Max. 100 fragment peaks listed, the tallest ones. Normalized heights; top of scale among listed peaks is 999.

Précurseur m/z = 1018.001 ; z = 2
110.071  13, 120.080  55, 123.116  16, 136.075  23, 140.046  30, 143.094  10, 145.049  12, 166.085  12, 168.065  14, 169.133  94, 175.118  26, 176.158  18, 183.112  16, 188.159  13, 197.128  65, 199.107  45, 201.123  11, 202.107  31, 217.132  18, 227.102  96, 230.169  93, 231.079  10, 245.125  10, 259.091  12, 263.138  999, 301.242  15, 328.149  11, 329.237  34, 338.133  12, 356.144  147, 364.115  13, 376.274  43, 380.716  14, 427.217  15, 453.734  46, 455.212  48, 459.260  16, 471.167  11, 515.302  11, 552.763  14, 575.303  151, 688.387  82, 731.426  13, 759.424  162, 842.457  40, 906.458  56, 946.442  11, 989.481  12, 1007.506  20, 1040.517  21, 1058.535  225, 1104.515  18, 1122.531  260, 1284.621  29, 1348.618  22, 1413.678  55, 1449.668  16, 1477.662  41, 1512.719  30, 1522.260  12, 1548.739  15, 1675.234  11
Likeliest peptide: [TMT6plex]-VMDLAM[Oxidation]TDPEEVPVPF - very strong
Formula: C88[13C]4H144N17[15N]O29S2; Share of listed intensity explained: 85%; Species: Nematostella vectensis; Measured neutral mass: 2033.987 Da
Annotation: imm. F = 120.080; y1 = 166.085; internal VP-CO = 169.133; internal VP = 197.128; internal PE-CO = 199.107; internal PE = 227.102; cleaved tag = 230.169; y2-H2O = 245.125; internal EE = 259.091; y2 = 263.138; a1 = 301.242; b1 = 329.237; internal PEE-H2O = 338.133; internal PEE = 356.144; internal M[Oxidation]TD = 364.115; internal PEEV = 455.212; y4 = 459.260; internal DPEE = 471.167; b3 = 575.303; b4 = 688.387; a5 = 731.426; b5 = 759.424; b6-CH4SO = 842.457; b6 = 906.458; b7 = 1007.506; b8-CH4SO = 1058.535; b8-H2O = 1104.515; b8 = 1122.531; b10-CH4SO = 1284.621; b10 = 1348.618; b11-CH4SO = 1413.678; a11 = 1449.668; b11 = 1477.662

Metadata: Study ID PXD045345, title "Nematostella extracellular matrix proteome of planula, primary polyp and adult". Organism of origin: Nematostella vectensis. Experimental condition: material: decellularized mesoglea (extracellular matrix). Digested with trypsin. Recorded on Q Exactive.